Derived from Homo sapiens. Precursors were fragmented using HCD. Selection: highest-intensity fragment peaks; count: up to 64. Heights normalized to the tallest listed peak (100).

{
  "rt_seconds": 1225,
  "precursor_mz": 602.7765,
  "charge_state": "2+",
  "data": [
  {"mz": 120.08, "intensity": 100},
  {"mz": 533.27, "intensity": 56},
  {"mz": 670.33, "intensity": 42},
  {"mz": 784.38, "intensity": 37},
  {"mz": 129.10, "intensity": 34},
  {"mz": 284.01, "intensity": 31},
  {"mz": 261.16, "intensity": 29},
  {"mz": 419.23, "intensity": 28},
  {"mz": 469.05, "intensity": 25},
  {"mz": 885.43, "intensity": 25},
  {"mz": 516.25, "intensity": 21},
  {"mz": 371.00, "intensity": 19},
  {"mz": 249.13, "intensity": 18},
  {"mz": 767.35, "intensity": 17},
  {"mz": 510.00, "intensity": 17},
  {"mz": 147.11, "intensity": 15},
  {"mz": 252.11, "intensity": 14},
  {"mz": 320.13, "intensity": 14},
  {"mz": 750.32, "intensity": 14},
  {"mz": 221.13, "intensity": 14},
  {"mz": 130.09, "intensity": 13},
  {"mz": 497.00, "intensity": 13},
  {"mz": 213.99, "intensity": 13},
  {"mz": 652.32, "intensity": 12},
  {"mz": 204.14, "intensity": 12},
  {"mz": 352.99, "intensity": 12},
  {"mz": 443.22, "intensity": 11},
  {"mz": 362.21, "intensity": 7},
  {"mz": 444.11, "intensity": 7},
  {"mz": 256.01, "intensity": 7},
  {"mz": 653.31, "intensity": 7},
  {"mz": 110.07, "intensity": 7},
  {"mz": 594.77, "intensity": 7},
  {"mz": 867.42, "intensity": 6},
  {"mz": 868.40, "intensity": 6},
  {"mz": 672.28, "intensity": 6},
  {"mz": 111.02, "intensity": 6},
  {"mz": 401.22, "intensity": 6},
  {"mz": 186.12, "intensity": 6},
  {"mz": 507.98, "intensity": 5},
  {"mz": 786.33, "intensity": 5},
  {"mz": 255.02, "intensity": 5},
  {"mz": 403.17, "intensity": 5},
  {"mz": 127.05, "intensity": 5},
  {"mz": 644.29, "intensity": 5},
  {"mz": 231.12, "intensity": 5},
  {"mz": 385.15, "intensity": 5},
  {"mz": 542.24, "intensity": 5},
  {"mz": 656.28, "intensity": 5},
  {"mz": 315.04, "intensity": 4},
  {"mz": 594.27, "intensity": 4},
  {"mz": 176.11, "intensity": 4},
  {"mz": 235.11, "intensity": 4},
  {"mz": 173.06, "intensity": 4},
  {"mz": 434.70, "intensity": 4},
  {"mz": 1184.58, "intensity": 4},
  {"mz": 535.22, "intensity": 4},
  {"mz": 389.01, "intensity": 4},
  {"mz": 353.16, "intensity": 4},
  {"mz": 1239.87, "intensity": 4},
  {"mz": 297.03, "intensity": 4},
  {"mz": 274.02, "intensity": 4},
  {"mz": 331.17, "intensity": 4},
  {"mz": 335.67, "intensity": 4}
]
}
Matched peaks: imm. H at 110.07 | imm. F at 120.08 | y1-H2O at 129.10 | y1-NH3 at 130.09 | y1 at 147.11 | b2 at 173.06 | y2-H2O at 186.12 | y2 at 204.14 | internal FT-CO at 221.13 | internal FT-H2O at 231.12 | internal FT at 249.13 | internal NH at 252.11 | y3 at 261.16 | b3 at 320.13 | y7^2 at 335.67 | internal TNH at 353.16 | y4 at 362.21 | b7-NH3^2 at 385.15 | y5-H2O at 401.22 | b4-H2O at 403.17 | y5 at 419.23 | y9-NH3^2 at 434.70 | y9^2 at 443.22 | y6-NH3 at 516.25 | y6 at 533.27 | b5 at 535.22 | a6 at 644.29 | y7-H2O at 652.32 | y7-NH3 at 653.31 | y7 at 670.33 | b6 at 672.28 | y8-NH3 at 767.35 | y8 at 784.38 | b7 at 786.33 | y9-H2O at 867.42 | y9-NH3 at 868.40 | y9 at 885.43
Sequence: GDFTNHNGTGGK
Certainty: 99%
Other candidates: none
PTMs: none; Chemical formula: C49H73N17O19; Calculated mass: 1203.5269 Da; Error: +9.6 ppm; Share of listed intensity explained: 72%; Bonds covered: 10 of 11; Neutral mass: 1203.538 Da